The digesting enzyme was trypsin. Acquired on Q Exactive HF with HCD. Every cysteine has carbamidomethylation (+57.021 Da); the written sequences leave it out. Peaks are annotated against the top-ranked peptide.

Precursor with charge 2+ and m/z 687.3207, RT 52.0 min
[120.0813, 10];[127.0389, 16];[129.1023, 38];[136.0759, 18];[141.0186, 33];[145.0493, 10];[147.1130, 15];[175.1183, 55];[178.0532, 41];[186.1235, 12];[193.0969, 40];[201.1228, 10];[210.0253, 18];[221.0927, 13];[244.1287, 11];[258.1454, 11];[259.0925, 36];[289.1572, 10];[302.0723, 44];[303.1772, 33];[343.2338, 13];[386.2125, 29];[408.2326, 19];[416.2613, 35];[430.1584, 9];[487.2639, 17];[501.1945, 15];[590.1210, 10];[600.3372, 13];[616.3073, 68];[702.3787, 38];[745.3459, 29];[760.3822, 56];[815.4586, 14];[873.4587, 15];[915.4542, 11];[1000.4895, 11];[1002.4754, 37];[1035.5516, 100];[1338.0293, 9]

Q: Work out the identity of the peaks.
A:
  175.1183 y1+
  289.1572 y2+
  386.2125 y3+
  487.2639 y4+
  600.3372 y5+
  760.3822 y6+
  873.4587 y7+
  430.1584 b4+
  501.1945 b5+

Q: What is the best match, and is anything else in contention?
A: {"ADENAICITPNR": 0.90}

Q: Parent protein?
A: Transcriptional regulator (BSQ49_10155, A0A3Q8CMK5, Liquorilactobacillus hordei), residues 295 to 306.